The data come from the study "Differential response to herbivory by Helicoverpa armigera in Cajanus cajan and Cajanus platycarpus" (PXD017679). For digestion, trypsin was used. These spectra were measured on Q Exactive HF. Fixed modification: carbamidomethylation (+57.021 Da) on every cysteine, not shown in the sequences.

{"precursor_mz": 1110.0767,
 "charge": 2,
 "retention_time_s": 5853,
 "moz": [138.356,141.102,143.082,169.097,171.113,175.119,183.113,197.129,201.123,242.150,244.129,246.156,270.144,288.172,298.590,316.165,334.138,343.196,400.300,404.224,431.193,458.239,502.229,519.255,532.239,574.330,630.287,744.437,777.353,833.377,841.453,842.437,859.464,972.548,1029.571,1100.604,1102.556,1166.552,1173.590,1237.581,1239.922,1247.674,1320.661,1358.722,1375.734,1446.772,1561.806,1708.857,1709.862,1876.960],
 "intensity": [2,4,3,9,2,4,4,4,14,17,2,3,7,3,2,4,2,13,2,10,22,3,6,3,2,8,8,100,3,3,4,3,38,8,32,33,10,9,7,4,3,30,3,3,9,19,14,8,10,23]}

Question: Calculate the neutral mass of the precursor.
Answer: The expression (m/z − 1.00728) × 2 evaluates to 2218.139 Da.

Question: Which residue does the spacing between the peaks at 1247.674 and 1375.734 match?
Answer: It works out to 128.060, which fits glutamine (Q) (residue mass 128.059).

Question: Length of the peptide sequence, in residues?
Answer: The peptide has 23 residues.

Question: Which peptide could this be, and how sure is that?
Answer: AAVTPAFDAQFAGLN[+0.9840]GLGISAAR - 0.99

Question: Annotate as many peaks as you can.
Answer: 141.102 (internal PA-CO) | 143.082 (b_2) | 169.097 (internal PA) | 171.113 (internal AV) | 175.119 (y_1) | 183.113 (internal VT-H2O) | 201.123 (internal VT) | 242.150 (b_3) | 246.156 (y_2) | 270.144 (internal TPA) | 316.165 (internal PAF) | 334.138 (internal AFD) | 343.196 (b_4) | 404.224 (y_4) | 431.193 (internal PAFD) | 502.229 (internal PAFDA) | 574.330 (y_6) | 630.287 (internal PAFDAQ) | 744.437 (y_8) | 841.453 (y_9-H2O) | 842.437 (y_9-NH3) | 859.464 (y_9) | 972.548 (y_10) | 1029.571 (y_11) | 1100.604 (y_12) | 1247.674 (y_13) | 1375.734 (y_14) | 1446.772 (y_15) | 1561.806 (y_16) | 1708.857 (y_17) | 1709.862 (y_17 isotope) | 1876.960 (y_19)

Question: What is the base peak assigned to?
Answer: m/z 744.437 is identified as y_8, representing the last 8 residues (GLGISAAR), charge 1+.

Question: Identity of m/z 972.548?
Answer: At m/z 972.548 the ion is y_10, which denotes the last 10 residues (LNGLGISAAR), charge 1+.

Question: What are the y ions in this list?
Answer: y1, y2, y4, y6, y8, y9, y10, y11, y12, y13, y14, y15, y16, y17 and y19.

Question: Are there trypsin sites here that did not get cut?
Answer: The peptide contains none.